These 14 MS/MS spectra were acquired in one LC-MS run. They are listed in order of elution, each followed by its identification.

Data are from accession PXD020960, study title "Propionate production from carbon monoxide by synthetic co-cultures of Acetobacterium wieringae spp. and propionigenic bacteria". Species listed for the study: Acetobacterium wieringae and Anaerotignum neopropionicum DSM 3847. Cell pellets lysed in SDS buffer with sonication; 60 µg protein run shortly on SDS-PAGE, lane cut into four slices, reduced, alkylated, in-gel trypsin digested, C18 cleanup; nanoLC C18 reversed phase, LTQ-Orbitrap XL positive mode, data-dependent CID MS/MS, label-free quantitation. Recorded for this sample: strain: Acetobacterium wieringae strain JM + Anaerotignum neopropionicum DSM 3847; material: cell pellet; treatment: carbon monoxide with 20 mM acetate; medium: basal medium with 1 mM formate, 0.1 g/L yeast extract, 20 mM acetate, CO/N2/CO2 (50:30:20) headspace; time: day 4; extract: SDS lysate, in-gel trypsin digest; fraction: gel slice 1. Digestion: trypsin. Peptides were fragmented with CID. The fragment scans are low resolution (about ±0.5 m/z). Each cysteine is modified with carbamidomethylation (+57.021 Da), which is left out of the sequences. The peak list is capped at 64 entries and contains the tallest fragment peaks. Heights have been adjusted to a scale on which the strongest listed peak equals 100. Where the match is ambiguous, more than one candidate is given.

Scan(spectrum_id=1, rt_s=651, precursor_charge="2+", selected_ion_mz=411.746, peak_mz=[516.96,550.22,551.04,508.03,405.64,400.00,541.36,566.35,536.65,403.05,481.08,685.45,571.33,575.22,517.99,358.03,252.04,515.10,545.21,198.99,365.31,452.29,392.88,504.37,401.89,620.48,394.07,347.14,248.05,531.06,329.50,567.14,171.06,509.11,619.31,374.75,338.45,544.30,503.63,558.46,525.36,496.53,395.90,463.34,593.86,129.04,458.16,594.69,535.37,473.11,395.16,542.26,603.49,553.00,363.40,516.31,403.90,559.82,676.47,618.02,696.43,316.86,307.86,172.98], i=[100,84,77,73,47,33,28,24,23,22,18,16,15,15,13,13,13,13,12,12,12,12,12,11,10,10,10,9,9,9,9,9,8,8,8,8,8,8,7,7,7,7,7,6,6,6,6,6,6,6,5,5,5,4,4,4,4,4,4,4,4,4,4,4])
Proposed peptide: HNIPITK (confidence 90%)
Theoretical neutral mass: 821.4759 Da | Order not fixed by the main ion series: P4-I5
Explained peaks: 129.04 y1-H2O+ | 248.05 y2+ | 252.04 b2+ | 347.14 b3-H2O+ | 365.31 b3+ | 458.16 y4+ | 571.33 y5+ | 575.22 b5+ | 676.47 b6+ | 685.45 y6+

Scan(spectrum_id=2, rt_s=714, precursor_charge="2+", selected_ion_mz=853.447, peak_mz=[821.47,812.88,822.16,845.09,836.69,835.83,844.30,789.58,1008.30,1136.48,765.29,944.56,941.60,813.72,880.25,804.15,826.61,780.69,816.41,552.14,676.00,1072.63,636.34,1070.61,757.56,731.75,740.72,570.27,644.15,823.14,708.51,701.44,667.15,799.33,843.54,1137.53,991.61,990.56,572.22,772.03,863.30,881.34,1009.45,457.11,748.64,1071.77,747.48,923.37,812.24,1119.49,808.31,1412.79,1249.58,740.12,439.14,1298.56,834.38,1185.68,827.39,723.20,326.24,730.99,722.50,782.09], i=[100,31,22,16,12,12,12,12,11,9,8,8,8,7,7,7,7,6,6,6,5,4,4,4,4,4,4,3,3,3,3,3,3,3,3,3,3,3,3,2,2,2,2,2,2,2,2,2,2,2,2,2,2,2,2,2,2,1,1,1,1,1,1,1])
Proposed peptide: LIETIKKDENNNM[+15.9949]K (confidence 99%)
Theoretical neutral mass: 1704.8716 Da | Source protein: DNA-directed RNA polymerase subunit beta (rpoB, A0A1F2PEM3) | Order not fixed by the main ion series: L1-E3, T4-I5, N10-K14
Explained peaks: 552.14 b5-H2O+ | 570.27 b5+ | 636.34 y5+ | 676.00 y11++ | 765.29 y6+ | 826.61 b7+ | 844.30 precursor-H2O++ | 863.30 y7-NH3+ | 880.25 y7+ | 881.34 y7+ iso1 | 941.60 b8+ | 990.56 y8-H2O+ | 1008.30 y8+ | 1009.45 y8+ iso1 | 1070.61 b9+ | 1071.77 b9+ iso1 | 1136.48 y9+ | 1137.53 y9+ iso1

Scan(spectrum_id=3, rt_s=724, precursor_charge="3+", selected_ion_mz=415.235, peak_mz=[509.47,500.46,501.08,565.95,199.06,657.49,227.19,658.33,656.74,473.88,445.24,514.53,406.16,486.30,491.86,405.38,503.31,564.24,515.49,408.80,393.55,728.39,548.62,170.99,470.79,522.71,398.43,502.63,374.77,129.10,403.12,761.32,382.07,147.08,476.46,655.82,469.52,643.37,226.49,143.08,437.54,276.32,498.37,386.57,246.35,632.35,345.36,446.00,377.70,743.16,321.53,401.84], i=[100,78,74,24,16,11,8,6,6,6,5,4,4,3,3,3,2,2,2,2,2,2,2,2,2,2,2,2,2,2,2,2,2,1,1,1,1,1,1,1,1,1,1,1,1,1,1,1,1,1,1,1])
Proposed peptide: LIQKEENLEK (confidence 99%)
Theoretical neutral mass: 1242.6820 Da | Source protein: Ribonuclease Y (rny, A0A1F2PHB9) | Order not fixed by the main ion series: K4-E6, N7-K10
Explained peaks: 199.06 a2+ | 227.19 b2+ | 445.24 y7++ | 486.30 y4-NH3+ | 500.46 y8-H2O++ | 503.31 y4+ | 509.47 y8++ | 565.95 y9++

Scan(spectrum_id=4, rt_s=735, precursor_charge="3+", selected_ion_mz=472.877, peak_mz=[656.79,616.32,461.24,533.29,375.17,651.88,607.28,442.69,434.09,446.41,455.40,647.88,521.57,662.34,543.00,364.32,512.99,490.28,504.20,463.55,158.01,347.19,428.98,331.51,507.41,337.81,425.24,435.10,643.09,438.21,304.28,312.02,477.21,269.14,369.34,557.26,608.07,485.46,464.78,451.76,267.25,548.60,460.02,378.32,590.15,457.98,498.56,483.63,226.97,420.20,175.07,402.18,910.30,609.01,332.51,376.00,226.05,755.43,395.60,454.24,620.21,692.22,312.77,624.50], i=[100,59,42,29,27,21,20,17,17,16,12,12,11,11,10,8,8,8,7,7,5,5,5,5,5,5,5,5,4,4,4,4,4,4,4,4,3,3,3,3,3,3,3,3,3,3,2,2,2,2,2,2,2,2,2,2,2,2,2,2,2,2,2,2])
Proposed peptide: NAM[+15.9949]DHGLESAAER (confidence 99%)
Theoretical neutral mass: 1415.6099 Da | Order not fixed by the main ion series: H5-L7
Explained peaks: 175.07 y1+ | 304.28 y2+ | 375.17 y3+ | 376.00 y3+ iso1 | 378.32 b7++ | 434.09 b8-H2O++ or b8-NH3++ | 442.69 b8++ | 446.41 y4+ | 485.46 y9++ | 521.57 b10++ | 533.29 y5+ | 543.00 y10++ | 607.28 y11-H2O++ | 616.32 y11++ | 651.88 y12++ | 662.34 y6+ | 755.43 b7+

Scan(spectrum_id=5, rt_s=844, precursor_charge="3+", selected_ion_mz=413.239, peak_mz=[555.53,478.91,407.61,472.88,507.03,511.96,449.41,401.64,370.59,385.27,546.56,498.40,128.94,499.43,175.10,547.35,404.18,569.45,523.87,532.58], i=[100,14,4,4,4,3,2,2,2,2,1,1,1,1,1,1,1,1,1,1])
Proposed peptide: KPDRLENPIR (confidence 99%)
Theoretical neutral mass: 1236.6939 Da | Order not fixed by the main ion series: R4-R10
Explained peaks: 407.61 precursor-H2O+++ | 449.41 y7++ | 507.03 y8++ | 555.53 y9++

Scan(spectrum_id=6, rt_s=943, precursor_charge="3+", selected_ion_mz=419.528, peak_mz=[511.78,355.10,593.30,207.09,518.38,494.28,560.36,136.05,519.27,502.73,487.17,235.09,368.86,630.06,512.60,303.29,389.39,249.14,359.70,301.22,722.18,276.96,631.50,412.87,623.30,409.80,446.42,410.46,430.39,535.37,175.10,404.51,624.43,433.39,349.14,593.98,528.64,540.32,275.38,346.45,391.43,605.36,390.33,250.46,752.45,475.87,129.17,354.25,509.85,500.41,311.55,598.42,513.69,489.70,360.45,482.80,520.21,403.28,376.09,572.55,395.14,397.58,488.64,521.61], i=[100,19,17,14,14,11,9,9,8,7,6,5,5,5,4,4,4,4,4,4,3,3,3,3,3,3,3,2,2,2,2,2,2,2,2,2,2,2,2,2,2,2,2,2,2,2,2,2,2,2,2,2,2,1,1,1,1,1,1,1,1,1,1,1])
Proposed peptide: AYYHGDFNAAK (confidence 99%)
Theoretical neutral mass: 1255.5622 Da | Source protein: HAMP domain-containing protein (FXB42_02620, A0A5D0WW27) | Order not fixed by the main ion series: G5-K11
Explained peaks: 136.05 imm. Y | 207.09 a2+ | 235.09 b2+ | 430.39 y8++ | 511.78 y9++ | 535.37 b4+ | 593.30 y10++

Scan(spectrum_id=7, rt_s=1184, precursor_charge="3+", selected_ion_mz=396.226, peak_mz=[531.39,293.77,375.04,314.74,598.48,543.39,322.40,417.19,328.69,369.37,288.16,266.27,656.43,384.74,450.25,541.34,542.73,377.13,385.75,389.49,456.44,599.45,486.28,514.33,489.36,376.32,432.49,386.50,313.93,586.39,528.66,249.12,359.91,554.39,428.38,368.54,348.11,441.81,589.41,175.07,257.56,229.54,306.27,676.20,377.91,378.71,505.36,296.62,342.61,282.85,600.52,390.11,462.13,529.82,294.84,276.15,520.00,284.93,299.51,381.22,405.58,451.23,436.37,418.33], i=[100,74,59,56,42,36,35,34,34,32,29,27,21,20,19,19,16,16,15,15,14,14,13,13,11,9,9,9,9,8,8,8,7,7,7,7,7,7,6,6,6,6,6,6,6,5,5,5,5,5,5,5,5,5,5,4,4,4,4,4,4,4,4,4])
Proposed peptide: M[+15.9949]KPLGLNEIR (confidence 99%)
Theoretical neutral mass: 1185.6540 Da | Source protein: Alanine--tRNA ligase (alaS, A0ABY6HCI4) | Order not fixed by the main ion series: M1-K2, P3-L4
Explained peaks: 175.07 y1+ | 266.27 y4++ | 276.15 b2+ | 288.16 y2+ | 313.93 y5-H2O++ | 328.69 b6++ | 417.19 y3+ | 418.33 y3+ iso1 | 450.25 b8++ | 456.44 y8++ | 486.28 b4+ | 514.33 y4-NH3+ | 531.39 y4+ | 543.39 b5+ | 656.43 b6+

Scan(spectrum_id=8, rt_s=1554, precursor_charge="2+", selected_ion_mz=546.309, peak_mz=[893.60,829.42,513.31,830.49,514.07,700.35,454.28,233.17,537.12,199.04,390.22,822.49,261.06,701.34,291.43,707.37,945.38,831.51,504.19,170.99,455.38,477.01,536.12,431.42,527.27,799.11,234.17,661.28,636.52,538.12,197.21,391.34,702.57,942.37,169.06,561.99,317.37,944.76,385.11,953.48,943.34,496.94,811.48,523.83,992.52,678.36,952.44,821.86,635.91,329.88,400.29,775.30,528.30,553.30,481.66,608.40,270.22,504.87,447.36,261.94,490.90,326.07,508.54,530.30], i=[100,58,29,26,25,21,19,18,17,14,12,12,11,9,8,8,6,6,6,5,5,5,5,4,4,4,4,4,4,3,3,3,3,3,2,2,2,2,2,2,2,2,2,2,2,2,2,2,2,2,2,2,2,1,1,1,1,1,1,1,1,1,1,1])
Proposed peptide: VVADYINGIK (confidence 99%)
Theoretical neutral mass: 1090.6023 Da | Order not fixed by the main ion series: Y5-I6, G8-I9
Explained peaks: 199.04 b2+ | 317.37 y3+ | 385.11 b4+ | 431.42 y4+ | 496.94 y9++ | 527.27 y5-NH3+ | 528.30 y5-NH3+ iso1 | 537.12 precursor-H2O++ | 661.28 b6+ | 707.37 y6+ | 822.49 y7+ | 893.60 y8+ | 945.38 b9+

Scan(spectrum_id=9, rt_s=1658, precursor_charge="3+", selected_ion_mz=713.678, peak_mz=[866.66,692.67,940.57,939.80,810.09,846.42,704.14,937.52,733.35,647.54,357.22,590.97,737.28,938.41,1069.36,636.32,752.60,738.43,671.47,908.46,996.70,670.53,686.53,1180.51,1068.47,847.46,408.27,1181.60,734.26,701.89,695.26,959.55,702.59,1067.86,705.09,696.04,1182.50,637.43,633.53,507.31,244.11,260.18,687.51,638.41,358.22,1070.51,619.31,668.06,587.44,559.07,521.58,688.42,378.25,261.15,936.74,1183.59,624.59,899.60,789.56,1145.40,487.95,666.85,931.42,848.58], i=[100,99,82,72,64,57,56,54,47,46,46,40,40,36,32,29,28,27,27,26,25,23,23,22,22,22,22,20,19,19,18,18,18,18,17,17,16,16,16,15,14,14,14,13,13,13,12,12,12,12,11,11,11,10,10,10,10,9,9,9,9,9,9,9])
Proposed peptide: M[+15.9949]LM[+15.9949]IDTEKGEIINDEDLK (confidence 99%)
Theoretical neutral mass: 2138.0123 Da | Order not fixed by the main ion series: E7-E10, D14-D16, L17-K18
Explained peaks: 260.18 y2+ | 357.22 y3-H2O+ | 408.27 b3+ | 590.97 b10++ | 619.31 y5+ | 636.32 b5+ | 647.54 b11++ | 701.89 y12++ | 704.14 b12++ | 733.35 y6+ | 734.26 y6+ iso1 | 737.28 b6+ | 752.60 y13++ | 810.09 y14++ | 846.42 y7+ | 847.46 y7+ iso1 | 866.66 y15++ | 939.80 y16++ | 940.57 b16++ | 959.55 y8+ | 996.70 y17++ | 1180.51 b10+ | 1181.60 b10+ iso1

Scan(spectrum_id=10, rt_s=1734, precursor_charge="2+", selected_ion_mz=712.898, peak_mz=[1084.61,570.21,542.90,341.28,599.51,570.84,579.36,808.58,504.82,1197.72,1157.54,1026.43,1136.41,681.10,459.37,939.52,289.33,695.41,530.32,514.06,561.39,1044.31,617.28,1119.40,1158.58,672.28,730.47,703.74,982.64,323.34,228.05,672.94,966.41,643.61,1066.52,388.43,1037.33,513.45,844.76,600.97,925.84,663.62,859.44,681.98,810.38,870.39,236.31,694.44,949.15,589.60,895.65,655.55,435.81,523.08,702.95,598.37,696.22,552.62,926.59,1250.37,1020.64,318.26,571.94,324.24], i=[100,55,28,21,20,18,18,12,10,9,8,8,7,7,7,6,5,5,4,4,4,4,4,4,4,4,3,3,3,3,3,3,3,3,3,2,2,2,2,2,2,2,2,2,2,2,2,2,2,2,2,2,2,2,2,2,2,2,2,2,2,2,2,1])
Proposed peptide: NLLPQESLAAVNR (confidence 99%)
Theoretical neutral mass: 1423.7783 Da | Source protein: Endonuclease MutS2 (mutS2, A0A5D0WH39) | Order not fixed by the main ion series: N1-L2, P4-Q5, S7-L8, A10-V11, N12-R13
Explained peaks: 228.05 b2+ | 289.33 y2+ | 323.34 b3-H2O+ | 341.28 b3+ | 459.37 y4+ | 530.32 y5+ | 542.90 y10++ | 599.51 y11++ | 695.41 b6+ | 696.22 b6+ iso1 | 730.47 y7+ | 859.44 y8+ | 1066.52 y10-H2O+ | 1084.61 y10+ | 1197.72 y11+

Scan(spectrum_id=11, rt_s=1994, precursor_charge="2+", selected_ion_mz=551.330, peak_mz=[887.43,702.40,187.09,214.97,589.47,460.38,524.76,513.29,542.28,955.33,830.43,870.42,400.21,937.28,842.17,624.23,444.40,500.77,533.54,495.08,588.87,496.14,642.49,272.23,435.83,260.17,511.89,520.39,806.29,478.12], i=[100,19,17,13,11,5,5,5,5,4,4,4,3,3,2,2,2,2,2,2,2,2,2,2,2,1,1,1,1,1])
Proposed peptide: TLGQIESIIK (confidence 99%)
Theoretical neutral mass: 1100.6441 Da | Order not fixed by the main ion series: S7-I8
Explained peaks: 187.09 a2+ | 214.97 b2+ | 260.17 y2+ | 400.21 b4+ | 444.40 y8++ | 460.38 y4+ | 500.77 y9++ | 513.29 b5+ | 542.28 precursor-H2O++ | 589.47 y5+ | 624.23 b6-H2O+ | 702.40 y6+ | 830.43 y7+ | 870.42 y8-NH3+ | 887.43 y8+ | 955.33 b9+

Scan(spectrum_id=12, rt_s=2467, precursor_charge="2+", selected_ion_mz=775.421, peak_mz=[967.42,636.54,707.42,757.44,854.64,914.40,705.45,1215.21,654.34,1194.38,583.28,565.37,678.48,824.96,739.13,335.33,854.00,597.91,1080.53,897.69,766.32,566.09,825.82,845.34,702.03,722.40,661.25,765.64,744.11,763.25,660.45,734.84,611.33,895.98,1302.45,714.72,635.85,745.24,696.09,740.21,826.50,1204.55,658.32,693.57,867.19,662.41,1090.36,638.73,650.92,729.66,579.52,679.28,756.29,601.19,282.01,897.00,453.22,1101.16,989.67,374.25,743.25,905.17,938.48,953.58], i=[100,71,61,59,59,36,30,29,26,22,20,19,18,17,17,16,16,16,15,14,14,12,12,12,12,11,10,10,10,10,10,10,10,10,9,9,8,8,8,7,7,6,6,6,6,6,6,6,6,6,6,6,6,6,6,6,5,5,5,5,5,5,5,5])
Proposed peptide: EILNLIM[+15.9949]APGFSTK (confidence 99%)
Theoretical neutral mass: 1548.8222 Da | Order not fixed by the main ion series: E1-I2, P9-F11, T13-K14
Explained peaks: 335.33 y3+ | 453.22 b4-NH3+ | 565.37 b5-H2O+ | 566.09 b5-NH3+ | 583.28 b5+ | 597.91 y11++ | 636.54 y6+ | 654.34 y12++ | 678.48 b6-H2O+ | 702.03 y13-H2O++ | 707.42 y7+ | 766.32 precursor-H2O++ | 826.50 b7-NH3+ | 854.64 y8+ | 914.40 b8+ | 967.42 y9+ | 1080.53 y10+ | 1194.38 y11+ | 1302.45 b12+

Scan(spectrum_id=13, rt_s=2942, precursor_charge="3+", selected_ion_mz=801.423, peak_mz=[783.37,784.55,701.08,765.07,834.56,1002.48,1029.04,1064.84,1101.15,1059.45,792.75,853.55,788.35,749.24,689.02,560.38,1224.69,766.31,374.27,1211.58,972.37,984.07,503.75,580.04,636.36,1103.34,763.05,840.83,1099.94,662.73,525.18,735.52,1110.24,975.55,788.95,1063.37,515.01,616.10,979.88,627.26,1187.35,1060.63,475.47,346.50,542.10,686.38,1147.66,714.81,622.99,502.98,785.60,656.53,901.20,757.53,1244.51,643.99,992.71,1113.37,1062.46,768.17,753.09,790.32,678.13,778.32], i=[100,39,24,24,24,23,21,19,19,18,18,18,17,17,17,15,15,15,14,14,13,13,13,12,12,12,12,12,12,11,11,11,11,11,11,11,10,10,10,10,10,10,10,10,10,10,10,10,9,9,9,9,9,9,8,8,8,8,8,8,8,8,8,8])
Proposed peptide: ACSAIGAGIAMIAGVGPGIGQGFAAGK (confidence 90%)
Theoretical neutral mass: 2401.2246 Da | Source protein: ATP synthase subunit c (atpE_2, A0A1F2PFR6) | Order not fixed by the main ion series: A1-G6, A7-I12, Q21-F23, G26-K27
Explained peaks: 542.10 b6-H2O+ | 560.38 b6+ | 580.04 y13++ | 622.99 b14++ | 643.99 y15++ | 678.13 y7+ | 735.52 y8+ | 749.24 b17++ | 778.32 b18++ | 783.37 b9-H2O+ | 784.55 b9-H2O+ iso1 | 834.56 b19++ | 1002.48 y11+ | 1029.04 b23++ | 1059.45 y12+ | 1060.63 y12+ iso1 | 1064.84 b24++ | 1099.94 b25++ | 1187.35 b13+ | 1244.51 b14+

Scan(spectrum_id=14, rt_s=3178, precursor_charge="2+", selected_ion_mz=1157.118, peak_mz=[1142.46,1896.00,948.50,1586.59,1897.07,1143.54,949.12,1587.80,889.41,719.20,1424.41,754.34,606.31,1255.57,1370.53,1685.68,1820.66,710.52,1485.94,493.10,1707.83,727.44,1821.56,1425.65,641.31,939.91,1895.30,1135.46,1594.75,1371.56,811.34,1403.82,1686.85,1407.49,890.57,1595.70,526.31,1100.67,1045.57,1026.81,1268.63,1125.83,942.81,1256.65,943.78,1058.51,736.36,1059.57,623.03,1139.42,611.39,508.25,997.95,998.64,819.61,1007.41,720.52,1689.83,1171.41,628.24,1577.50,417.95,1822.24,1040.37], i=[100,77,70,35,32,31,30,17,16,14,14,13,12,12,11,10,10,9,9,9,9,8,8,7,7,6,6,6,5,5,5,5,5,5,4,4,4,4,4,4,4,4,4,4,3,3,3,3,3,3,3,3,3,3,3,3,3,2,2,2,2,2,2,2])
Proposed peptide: NFGVPLVTDDIPGVAVIIGECK (confidence 99%)
Theoretical neutral mass: 2312.2086 Da | Source protein: CO-methylating acetyl-CoA synthase (cdhC, A0A5D0WUM4) | Order not fixed by the main ion series: N1-G3, P5-L6, G13-V14, A15-V16, G19-K22
Explained peaks: 493.10 y4+ | 606.31 y5+ | 611.39 b6-NH3+ | 628.24 b6+ | 719.20 y6+ | 727.44 b7+ | 811.34 b8-NH3+ | 889.41 y8+ | 890.57 y8+ iso1 | 948.50 y18++ | 997.95 y19++ | 1040.37 b10-H2O+ | 1045.57 y10+ | 1058.51 b10+ | 1142.46 y11+ | 1143.54 y11+ iso1 | 1171.41 b11+ | 1255.57 y12+ | 1256.65 y12+ iso1 | 1268.63 b12+ | 1370.53 y13+ | 1371.56 y13+ iso1 | 1407.49 b14-NH3+ | 1424.41 b14+ | 1485.94 y14+ | 1586.59 y15+ | 1594.75 b16+ | 1595.70 b16+ iso1 | 1685.68 y16+ | 1686.85 y16+ iso1 | 1689.83 b17-H2O+ | 1707.83 b17+ | 1820.66 b18+ | 1821.56 b18+ iso1 | 1896.00 y18+ | 1897.07 y18+ iso1